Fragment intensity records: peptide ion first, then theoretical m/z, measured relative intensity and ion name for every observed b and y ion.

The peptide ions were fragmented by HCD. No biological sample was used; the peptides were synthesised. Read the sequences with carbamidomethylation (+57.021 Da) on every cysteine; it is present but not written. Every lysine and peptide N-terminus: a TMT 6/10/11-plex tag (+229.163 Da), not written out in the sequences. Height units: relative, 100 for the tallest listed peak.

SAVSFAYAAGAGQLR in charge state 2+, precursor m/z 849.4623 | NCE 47
175.1190 61 y1
288.2030 11 y2
317.2022 100 b1
388.2393 96 b2
416.2616 3 y3
473.2831 6 y4
487.3078 45 b3
544.3202 6 y5
574.3398 53 b4
601.3416 6 y6
672.3787 6 y7
721.4082 29 b5
743.4158 4 y8
792.4453 41 b6
906.4792 4 y9
955.5087 7 b7
977.5163 3 y10
1026.5458 3 b8
1124.5847 3 y11
1211.6167 4 y12
1381.7223 1 y14

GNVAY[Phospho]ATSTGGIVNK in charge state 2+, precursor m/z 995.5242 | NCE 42
287.1917 30 b1
376.2757 59 y1
401.2346 100 b2
490.3187 59 y2
500.3030 68 b3
553.3243 7 y9++
571.3401 81 b4
589.3871 39 y3
702.4711 6 y4
759.4926 8 y5
814.3698 38 b5
816.5141 16 y6
885.4069 18 b6
917.5618 11 y7
986.4546 8 b7
1004.5938 12 y8
1105.6415 9 y9
1176.6786 8 y10
1231.5558 5 b10
1288.5773 5 b11

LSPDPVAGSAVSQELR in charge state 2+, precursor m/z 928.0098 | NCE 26
175.1190 6 y1
288.2030 10 y2
343.2543 22 b1
430.2863 31 b2
607.3304 2 y12++
632.3362 3 y5
642.3660 100 b4
713.3702 1 y14++
756.8863 4 y15++
802.4418 1 y7
838.4872 5 b6
909.5243 4 b7
946.4952 4 y9
1017.5323 6 y10
1124.6149 2 b10
1213.6536 73 y12
1223.6833 4 b11
1328.6804 1 y13
1425.7333 15 y14
1512.7653 9 y15
1567.8165 4 b14
1680.9006 1 b15

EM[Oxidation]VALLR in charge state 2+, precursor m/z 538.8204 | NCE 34
175.1190 100 y1
359.2128 26 b1
506.2482 5 b2
571.3926 11 y5
605.3166 11 b3
676.3537 26 b4
789.4378 32 b5
902.5219 16 b6